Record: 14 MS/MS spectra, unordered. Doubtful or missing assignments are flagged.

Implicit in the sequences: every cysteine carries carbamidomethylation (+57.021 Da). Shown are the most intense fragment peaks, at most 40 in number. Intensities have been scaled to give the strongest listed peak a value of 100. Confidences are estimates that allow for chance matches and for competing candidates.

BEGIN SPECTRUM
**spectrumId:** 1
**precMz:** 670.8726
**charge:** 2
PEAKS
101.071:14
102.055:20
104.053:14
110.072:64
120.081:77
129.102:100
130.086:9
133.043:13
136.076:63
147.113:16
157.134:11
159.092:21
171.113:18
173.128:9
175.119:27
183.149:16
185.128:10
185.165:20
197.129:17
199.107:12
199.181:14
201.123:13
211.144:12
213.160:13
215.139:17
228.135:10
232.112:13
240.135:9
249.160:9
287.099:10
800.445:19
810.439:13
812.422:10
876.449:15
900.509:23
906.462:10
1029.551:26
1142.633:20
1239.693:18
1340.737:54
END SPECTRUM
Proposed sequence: TPLEEEVAAILR [0.90]
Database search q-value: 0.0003
Measured neutral mass: 1339.731 Da
Explained peaks: y1 (175.119); y8 (900.509); y9 (1029.551); y10 (1142.633); y11 (1239.693); b2 (199.107); a2 (171.113); p (1340.737); E immonium (102.055)

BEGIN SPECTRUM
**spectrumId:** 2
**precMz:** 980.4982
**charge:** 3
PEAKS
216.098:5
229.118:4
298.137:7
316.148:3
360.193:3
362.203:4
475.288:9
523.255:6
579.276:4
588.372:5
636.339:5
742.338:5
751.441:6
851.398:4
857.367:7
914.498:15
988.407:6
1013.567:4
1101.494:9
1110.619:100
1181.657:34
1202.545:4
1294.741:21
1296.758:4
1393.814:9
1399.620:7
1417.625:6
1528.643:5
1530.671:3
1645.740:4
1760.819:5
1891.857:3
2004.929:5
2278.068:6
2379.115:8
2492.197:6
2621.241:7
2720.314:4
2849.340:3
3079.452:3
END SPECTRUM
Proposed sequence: SYKEAYDMLTNTEVLAPVYYILGGTK [0.99]
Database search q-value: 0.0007
Measured neutral mass: 2938.473 Da
Explained peaks: y4 (362.203); y5 (475.288); y6 (588.372); y7 (751.441); y8 (914.498); y9 (1013.567); y10 (1110.619); y11 (1181.657); y12 (1294.741); y13 (1393.814); b5 (579.276); b6 (742.338); b7 (857.367); b8 (988.407); b9 (1101.494); b10 (1202.545); b12 (1417.625); b14 (1645.740); b12-H2O (1399.620); internal-TN (216.098); internal-EV (229.118); internal-PVY (360.193); internal-PVYY (523.255); internal-PVYYI (636.339)

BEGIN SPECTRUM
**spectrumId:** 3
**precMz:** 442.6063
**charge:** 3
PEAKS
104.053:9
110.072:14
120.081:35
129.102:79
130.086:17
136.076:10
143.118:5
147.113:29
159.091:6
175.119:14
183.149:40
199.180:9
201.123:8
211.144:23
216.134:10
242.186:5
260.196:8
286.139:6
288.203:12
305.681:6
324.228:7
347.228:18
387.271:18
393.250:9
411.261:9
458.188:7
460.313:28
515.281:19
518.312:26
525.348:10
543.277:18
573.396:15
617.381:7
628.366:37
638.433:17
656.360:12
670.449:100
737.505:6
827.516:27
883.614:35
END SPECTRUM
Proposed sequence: LKEDGIPIISLK [0.99]
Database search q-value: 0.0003
Measured neutral mass: 1324.797 Da
Explained peaks: y1 (147.113); y2 (260.196); y3 (347.228); y4 (460.313); y5 (573.396); y6 (670.449); b2 (242.186); b5 (543.277); b6 (656.360); y1-H2O (129.102); y1-NH3 (130.086); a5 (515.281); a6 (628.366); internal-DGI (286.139); internal-IPI (324.228); internal-PIIS (411.261)

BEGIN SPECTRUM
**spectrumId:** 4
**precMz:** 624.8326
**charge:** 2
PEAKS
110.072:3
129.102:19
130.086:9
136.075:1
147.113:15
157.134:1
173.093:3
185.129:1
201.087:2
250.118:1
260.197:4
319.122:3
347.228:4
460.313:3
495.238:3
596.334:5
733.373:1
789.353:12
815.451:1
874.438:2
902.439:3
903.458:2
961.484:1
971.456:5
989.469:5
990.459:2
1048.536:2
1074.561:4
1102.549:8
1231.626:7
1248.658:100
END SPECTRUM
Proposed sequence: NYRPEEISLK [0.99]
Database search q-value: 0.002
Measured neutral mass: 1247.651 Da
Explained peaks: y1 (147.113); y2 (260.197); y3 (347.228); y4 (460.313); y7 (815.451); b6 (789.353); b7 (902.439); b8 (989.469); b8++ (495.238); b9 (1102.549); y1-H2O (129.102); y1-NH3 (130.086); b8-H2O (971.456); a2 (250.118); a7 (874.438); a9 (1074.561); p (1248.658); Y immonium (136.075)

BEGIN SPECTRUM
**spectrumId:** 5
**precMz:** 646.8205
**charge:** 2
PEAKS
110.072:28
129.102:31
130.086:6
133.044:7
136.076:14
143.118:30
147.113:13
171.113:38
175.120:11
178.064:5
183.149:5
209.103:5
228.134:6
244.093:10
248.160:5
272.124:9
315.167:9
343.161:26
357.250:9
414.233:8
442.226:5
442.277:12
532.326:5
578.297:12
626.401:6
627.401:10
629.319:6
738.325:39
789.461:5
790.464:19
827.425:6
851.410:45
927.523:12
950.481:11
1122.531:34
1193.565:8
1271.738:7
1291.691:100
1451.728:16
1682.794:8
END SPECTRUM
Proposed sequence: VAGDVICGCITK [0.99]
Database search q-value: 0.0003
Measured neutral mass: 1291.626 Da
Explained peaks: y1 (147.113); y2 (248.160); y5 (578.297); y6 (738.325); y7 (851.410); y8 (950.481); y10 (1122.531); y11 (1193.565); b2 (171.113); b3 (228.134); b4 (343.161); b5 (442.226); y1-H2O (129.102); y1-NH3 (130.086); a2 (143.118); a4 (315.167); a5 (414.233); internal-AGD (244.093); internal-GDV (272.124); C(cam) immonium (133.044)

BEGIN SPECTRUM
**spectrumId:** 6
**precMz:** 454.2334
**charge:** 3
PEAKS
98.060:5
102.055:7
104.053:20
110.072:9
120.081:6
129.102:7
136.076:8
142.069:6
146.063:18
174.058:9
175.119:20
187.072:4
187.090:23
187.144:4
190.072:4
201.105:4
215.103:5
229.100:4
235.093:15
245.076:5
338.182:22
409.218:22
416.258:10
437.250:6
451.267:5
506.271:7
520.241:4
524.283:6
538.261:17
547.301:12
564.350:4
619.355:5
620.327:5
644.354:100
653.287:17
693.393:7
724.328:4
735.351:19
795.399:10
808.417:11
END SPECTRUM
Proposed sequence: SLHVSLADEAYR [0.99]
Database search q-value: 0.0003
Measured neutral mass: 1359.678 Da
Explained peaks: y1 (175.119); y3 (409.218); y4 (538.261); y5 (653.287); y6 (724.328); b3 (338.182); b4 (437.250); b5 (524.283); b5-H2O (506.271); b6-H2O (619.355); E immonium (102.055); H immonium (110.072); Y immonium (136.076)

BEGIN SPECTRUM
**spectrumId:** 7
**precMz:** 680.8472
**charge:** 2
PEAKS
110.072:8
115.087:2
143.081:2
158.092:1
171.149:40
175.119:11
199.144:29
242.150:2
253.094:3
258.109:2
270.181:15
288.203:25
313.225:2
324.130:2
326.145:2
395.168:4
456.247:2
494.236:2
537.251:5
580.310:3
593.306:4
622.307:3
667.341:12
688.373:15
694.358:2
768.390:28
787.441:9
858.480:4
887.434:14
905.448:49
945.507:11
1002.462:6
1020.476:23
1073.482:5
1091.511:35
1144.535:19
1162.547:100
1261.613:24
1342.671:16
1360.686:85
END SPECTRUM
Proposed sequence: VVAADHTSYELR [0.99]
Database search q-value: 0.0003
Measured neutral mass: 1359.680 Da
Explained peaks: y1 (175.119); y2 (288.203); y4 (580.310); y5 (667.341); y6 (768.390); y7 (905.448); y8 (1020.476); y9 (1091.511); y10 (1162.547); y11 (1261.613); b2 (199.144); b3 (270.181); b5 (456.247); b6 (593.306); b7 (694.358); b10 (1073.482); b10++ (537.251); y1-NH3 (158.092); y7-H2O (887.434); y8-H2O (1002.462); y10-H2O (1144.535); y11-H2O++ (622.307); a2 (171.149); p (1360.686); internal-AA-CO (115.087); internal-AA (143.081); internal-VAA (242.150); internal-DH (253.094); internal-AAD (258.109); internal-ADH (324.130); internal-HTS (326.145); internal-AADH (395.168); H immonium (110.072)

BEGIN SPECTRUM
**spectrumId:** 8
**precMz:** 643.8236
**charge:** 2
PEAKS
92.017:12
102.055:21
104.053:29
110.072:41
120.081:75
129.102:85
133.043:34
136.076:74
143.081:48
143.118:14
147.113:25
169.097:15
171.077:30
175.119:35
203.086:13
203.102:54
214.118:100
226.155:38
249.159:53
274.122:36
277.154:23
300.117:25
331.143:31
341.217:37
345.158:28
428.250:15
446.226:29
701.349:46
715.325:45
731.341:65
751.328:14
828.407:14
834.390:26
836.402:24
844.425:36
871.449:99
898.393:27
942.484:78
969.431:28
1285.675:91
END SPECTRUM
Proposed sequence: AAAMAGLSESGPPK [0.99]
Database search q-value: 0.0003
Measured neutral mass: 1285.633 Da
Explained peaks: y1 (147.113); y3 (341.217); y7 (701.349); y9 (871.449); y10 (942.484); b2 (143.081); b3 (214.118); b4 (345.158); y1-H2O (129.102); y2-H2O (226.155); internal-AAM (274.122); internal-AMAG (331.143); E immonium (102.055); M immonium (104.053)

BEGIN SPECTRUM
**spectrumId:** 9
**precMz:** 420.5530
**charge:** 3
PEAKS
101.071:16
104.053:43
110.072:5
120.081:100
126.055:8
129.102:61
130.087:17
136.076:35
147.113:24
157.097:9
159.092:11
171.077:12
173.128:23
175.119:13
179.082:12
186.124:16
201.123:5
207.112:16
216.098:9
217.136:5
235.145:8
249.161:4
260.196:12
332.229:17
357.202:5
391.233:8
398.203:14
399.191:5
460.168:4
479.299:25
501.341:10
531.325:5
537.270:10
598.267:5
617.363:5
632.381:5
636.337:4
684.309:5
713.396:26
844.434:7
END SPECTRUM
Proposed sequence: QSSLMSFFGKK [0.99]
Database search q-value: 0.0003
Measured neutral mass: 1258.637 Da
Explained peaks: y1 (147.113); y3 (332.229); y4 (479.299); y6 (713.396); y6++ (357.202); y7 (844.434); b2 (216.098); y1-H2O (129.102); y1-NH3 (130.087); b4-H2O (398.203); b4-NH3 (399.191); a1 (101.071); internal-SL-CO (173.128); internal-GK (186.124); internal-SL (201.123); M immonium (104.053); F immonium (120.081)

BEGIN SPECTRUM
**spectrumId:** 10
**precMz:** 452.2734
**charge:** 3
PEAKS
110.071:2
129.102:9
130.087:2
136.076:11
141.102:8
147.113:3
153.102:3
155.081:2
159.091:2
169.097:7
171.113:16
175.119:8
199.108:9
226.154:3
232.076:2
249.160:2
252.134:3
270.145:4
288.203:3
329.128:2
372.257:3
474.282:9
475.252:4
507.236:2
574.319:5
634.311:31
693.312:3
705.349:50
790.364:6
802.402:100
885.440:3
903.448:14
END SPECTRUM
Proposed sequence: LKLANQLVGEAAK [0.90]
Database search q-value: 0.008
Measured neutral mass: 1353.798 Da
Explained peaks: y1 (147.113); y5 (475.252); y6 (574.319); y1-H2O (129.102); y1-NH3 (130.087)

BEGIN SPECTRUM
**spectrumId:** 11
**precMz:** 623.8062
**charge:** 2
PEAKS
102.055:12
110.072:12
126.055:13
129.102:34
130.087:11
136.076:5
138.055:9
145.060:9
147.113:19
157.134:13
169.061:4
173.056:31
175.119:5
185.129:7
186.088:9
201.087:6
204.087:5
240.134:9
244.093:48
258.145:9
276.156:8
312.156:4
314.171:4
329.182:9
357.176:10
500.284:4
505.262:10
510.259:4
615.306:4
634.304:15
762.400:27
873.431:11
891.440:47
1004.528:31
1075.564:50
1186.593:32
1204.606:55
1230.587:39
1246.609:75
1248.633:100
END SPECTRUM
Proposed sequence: GQAGTGDVSEAVR [0.60]
Measured neutral mass: 1245.598 Da
Explained peaks: y1 (175.119); b2 (186.088); b2-NH3 (169.061); p (1246.609); E immonium (102.055)

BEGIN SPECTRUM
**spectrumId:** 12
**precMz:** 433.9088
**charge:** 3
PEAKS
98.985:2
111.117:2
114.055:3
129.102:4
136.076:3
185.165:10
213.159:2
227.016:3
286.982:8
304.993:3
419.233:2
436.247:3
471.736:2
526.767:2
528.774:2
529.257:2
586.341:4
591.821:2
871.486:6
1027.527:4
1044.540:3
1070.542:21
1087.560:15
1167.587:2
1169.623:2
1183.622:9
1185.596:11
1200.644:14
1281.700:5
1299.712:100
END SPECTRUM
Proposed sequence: VITDRETGRPR [0.90]
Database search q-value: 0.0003
Measured neutral mass: 1298.705 Da
Explained peaks: y5 (586.341); y7 (871.486); y7++ (436.247); y9 (1087.560); y10 (1200.644); b2 (213.159); y9-NH3 (1070.542); y10-NH3 (1183.622); y10-H2O++ (591.821); a2 (185.165); p (1299.712)

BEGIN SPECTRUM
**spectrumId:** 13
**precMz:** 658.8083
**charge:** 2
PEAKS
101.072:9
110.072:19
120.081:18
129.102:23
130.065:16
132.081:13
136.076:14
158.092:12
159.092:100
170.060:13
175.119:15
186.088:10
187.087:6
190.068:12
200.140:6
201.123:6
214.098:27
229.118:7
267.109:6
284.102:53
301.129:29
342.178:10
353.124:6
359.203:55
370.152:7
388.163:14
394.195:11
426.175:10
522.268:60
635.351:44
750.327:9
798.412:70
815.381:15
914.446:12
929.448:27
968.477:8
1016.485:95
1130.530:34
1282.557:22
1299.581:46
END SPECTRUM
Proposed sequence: WNSMYLYPSR [0.99]
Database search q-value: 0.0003
Measured neutral mass: 1315.602 Da
Explained peaks: y1 (175.119); y3 (359.203); y4 (522.268); y5 (635.351); y6 (798.412); y7 (929.448); y8 (1016.485); y9 (1130.530); b2 (301.129); b3 (388.163); y1-NH3 (158.092); y3-NH3 (342.178); b2-NH3 (284.102); b3-H2O (370.152); Y immonium (136.076); W immonium (159.092)

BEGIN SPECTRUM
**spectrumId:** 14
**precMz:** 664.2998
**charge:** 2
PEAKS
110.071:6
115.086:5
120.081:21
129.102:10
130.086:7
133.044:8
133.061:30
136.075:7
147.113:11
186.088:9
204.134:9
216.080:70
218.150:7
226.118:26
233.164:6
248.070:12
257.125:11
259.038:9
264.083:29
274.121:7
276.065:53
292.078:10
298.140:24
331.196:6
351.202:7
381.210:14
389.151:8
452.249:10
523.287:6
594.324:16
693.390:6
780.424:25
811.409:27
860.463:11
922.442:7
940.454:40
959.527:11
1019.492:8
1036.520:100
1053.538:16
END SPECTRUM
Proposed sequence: CMPQFGNAAFGK [0.90]
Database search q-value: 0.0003
Measured neutral mass: 1326.585 Da
Explained peaks: y1 (147.113); y2 (204.134); y3 (351.202); y8 (811.409); y10 (1036.520); b2 (292.078); y1-H2O (129.102); y1-NH3 (130.086); y9-NH3 (922.442); y10-NH3 (1019.492); a1 (133.044); a2 (264.083); internal-NAA (257.125); F immonium (120.081)

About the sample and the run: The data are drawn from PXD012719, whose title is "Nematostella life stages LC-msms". The sample analysed here came from Nematostella vectensis. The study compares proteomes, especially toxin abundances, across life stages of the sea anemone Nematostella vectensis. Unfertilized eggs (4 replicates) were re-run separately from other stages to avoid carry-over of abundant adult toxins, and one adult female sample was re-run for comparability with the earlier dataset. enzyme=trypsin. Acquired on Q Exactive. Where isotope peaks gave a fragment's charge, it was converted to its singly charged m/z.